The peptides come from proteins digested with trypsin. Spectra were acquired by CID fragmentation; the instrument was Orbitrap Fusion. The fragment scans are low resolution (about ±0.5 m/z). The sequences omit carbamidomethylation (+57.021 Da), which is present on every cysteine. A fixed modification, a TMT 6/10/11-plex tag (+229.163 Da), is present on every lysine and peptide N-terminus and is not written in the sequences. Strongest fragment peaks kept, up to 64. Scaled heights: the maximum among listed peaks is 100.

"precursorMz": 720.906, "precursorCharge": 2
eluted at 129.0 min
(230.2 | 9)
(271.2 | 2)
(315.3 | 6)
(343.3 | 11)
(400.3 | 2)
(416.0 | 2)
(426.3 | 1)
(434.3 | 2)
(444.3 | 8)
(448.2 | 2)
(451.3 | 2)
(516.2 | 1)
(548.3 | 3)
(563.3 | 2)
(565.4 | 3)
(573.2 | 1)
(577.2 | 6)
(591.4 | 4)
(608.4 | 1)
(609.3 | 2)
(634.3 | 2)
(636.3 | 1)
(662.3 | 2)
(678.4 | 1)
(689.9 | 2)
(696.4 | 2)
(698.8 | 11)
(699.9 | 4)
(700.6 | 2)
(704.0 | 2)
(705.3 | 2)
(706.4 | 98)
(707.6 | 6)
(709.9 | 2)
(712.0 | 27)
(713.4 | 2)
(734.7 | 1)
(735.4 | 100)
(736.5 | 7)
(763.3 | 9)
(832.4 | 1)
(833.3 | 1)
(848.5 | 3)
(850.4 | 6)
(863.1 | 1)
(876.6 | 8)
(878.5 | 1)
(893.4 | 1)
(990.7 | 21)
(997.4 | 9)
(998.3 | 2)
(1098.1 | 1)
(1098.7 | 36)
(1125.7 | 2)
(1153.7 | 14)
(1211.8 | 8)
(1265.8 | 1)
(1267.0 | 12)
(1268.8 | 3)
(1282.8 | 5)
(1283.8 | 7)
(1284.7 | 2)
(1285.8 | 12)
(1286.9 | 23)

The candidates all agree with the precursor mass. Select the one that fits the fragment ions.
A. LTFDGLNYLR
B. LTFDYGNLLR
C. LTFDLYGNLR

A (LTFDGLNYLR). Matching b and y ions: 16 for A, 10 for B and 10 for C.

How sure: firm
Peak labels: y6 at 735.4, b4 at 706.4, y9 at 1098.7, precursor-H2O 2+ at 712.0, b7 at 990.7, b8 at 1153.7, b9 at 1267.0, b1 at 343.3, b5 at 763.3, y8 at 997.4, b6 at 876.6, b2 at 444.3, y6 isotope at 736.5, y7 at 850.4, a1 at 315.3, b3 at 591.4, y4 at 565.4, a6 at 848.5, y4-NH3 at 548.3, y3 at 451.3, y8 isotope at 998.3